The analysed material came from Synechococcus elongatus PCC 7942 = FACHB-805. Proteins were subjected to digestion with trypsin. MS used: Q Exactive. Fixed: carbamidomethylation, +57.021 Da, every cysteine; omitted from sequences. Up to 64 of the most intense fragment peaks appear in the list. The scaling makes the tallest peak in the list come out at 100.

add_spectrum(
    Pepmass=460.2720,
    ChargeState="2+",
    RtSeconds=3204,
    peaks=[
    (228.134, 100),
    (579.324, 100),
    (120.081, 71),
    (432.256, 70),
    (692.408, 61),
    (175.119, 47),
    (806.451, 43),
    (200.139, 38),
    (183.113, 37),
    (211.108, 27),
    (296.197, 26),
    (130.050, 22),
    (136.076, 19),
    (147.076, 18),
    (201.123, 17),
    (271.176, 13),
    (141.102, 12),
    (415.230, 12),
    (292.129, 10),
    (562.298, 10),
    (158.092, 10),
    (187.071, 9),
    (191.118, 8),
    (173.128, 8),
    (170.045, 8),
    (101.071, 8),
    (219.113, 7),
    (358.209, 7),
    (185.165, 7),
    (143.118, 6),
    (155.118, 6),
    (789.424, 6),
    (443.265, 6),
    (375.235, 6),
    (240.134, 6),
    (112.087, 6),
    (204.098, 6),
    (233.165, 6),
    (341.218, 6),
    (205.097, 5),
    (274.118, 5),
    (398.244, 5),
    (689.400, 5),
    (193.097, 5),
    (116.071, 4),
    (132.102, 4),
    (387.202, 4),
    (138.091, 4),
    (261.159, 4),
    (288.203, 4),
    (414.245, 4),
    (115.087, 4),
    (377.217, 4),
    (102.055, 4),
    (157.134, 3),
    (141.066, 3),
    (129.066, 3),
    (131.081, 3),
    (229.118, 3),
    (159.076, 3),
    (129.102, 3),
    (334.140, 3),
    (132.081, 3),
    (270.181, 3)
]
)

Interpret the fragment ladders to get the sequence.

With a charge of 2+, the precursor at m/z 460.2720 amounts to 918.529 Da as a neutral molecule.

y series, reading in from the C-terminus, initial value water plus a proton (19.018):
y1 175.119: +156.101 = R
y2 288.203: +113.084 = L/I
y3 375.235: +87.032 = S
y4 432.256: +57.021 = G
y5 579.324: +147.068 = F
y6 692.408: +113.084 = L/I
y7 806.451: +114.043 = N
Subtracting the last y ion from MH+: 113.09 = L/I

Stepping through the b ions from the N-terminus, beginning from a proton (1.007):
b2 228.134: +227.127 = maybe A + R, or L/I + N, or Q + V; order not shown
b3 341.218: +113.084 = L/I

Peptide: INIFGSLR | calculated mass: 918.529 Da. The masses do not tell L from I, so that choice is not read from the ladders.

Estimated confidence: firm, 99%
Annotated peaks: 228.134 [b2]; 579.324 [y5]; 120.081 [immonium F]; 432.256 [y4]; 692.408 [y6]; 175.119 [y1]; 806.451 [y7]; 200.139 [a2]; 183.113 [int. SL-H2O]; 211.108 [b2-NH3]; 201.123 [int. SL]; 271.176 [y2-NH3]; 415.230 [y4-NH3]; 292.129 [int. FGS]; 562.298 [y5-NH3]; 158.092 [y1-NH3]; 173.128 [int. SL-CO]; 358.209 [y3-NH3]; 789.424 [y7-NH3]; 375.235 [y3]; 112.087 [immonium R-NH3]; 233.165 [int. IF-CO]; 341.218 [b3]; 205.097 [int. FG]; 274.118 [int. FGS-H2O]; 261.159 [int. IF]; 288.203 [y2]; 414.245 [y4-H2O]